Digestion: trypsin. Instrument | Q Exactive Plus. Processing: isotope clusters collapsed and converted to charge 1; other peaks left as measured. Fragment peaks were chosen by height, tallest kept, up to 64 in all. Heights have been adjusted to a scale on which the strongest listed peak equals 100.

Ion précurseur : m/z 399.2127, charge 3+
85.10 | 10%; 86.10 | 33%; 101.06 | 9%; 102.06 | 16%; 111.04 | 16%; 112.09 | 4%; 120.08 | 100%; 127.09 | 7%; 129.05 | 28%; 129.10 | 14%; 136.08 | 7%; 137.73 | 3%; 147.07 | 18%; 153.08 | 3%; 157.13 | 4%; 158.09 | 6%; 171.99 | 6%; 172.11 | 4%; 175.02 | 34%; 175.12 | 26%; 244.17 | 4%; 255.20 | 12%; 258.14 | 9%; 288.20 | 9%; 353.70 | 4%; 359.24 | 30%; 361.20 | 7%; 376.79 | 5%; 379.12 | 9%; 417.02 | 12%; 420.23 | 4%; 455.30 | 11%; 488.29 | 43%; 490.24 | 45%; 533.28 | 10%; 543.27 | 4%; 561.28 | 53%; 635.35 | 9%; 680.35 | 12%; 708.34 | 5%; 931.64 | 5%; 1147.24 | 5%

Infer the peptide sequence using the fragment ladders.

The neutral mass of the precursor (m/z 399.2127, 3+) is 1194.616 Da.

y series, C-terminal residue first, counted from water plus a proton (19.018):
y1 175.12: +156.10 = R
y2 288.20: +113.08 = L/I
y3 359.24: +71.04 = A
y4 488.29: +129.05 = E
y5 635.35: +147.06 = F
What is left from the last y ion to MH+: 560.27 = residues left unassigned

b series read N-terminus first; origin at a proton (1.007):
b ion 361.20: +360.19 = residues left unassigned
b ion 490.24: +129.04 = E
b ion 561.28: +71.04 = A
b ion 708.34: +147.06 = F

The steps fix [360.19 Da]EAFEALR, where a mass stands for residues that they leave open. Each L may be isoleucine.

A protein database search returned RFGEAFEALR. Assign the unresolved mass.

The gap of 360.19 is RFG, calculated 360.191.
Total: 1194.615 Da calculated, 1194.616 Da from the precursor.

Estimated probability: 99%
Ions assigned: 86.10 (Imm-L/I), 102.06 (Imm-E), 112.09 (Imm-R-NH3), 120.08 (Imm-F), 158.09 (y1-NH3), 175.12 (y1), 288.20 (y2), 353.70 (y6(2+)), 359.24 (y3), 361.20 (b3), 488.29 (y4), 490.24 (b4), 533.28 (a5), 543.27 (b5-H2O), 561.28 (b5), 635.35 (y5), 680.35 (a6), 708.34 (b6)